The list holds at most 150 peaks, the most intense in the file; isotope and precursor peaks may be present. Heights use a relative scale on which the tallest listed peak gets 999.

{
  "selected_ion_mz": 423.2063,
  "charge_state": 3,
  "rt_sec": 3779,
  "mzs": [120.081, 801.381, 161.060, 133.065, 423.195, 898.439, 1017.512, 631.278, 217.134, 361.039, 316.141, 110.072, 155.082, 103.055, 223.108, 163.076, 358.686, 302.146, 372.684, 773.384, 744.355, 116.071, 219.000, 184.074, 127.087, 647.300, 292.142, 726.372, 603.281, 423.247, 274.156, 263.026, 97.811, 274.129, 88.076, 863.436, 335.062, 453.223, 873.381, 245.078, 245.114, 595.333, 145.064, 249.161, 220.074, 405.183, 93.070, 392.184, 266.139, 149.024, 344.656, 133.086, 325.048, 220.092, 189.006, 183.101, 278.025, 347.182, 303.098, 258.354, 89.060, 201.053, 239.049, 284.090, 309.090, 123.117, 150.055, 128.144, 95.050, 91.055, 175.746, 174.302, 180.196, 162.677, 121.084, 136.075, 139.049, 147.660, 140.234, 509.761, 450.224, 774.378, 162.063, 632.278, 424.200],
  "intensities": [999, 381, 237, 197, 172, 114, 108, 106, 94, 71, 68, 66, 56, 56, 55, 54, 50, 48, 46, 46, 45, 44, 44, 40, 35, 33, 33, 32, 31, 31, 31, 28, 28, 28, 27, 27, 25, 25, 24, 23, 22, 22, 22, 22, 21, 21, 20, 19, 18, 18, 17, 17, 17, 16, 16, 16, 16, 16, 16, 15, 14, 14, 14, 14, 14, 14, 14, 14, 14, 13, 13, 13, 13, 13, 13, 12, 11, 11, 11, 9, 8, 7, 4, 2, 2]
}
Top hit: GPHMAHLGPFFG
Reliability: 99%
Elemental formula: C60H82N16O13S; Backbone bonds with an ion: 7 of 11; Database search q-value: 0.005
Ion assignments: y2 = 223.108; b2 = 155.082; b3 = 292.142; b6 = 631.278; b6 2+ = 316.141; b7 = 744.355; b7 2+ = 372.684; b8 = 801.381; b9 = 898.439; b3-H2O = 274.129; b8-H2O 2+ = 392.184; a2 = 127.087; a6 = 603.281; a8 = 773.384; imm(H) = 110.072; imm(F) = 120.081; imm(F) isotope = 121.084; b6 isotope = 632.278

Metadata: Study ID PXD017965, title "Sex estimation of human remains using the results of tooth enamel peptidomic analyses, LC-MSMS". Biological source: Homo sapiens. Data were acquired on peptides that had not been treated with a protease. Acquired on Q Exactive.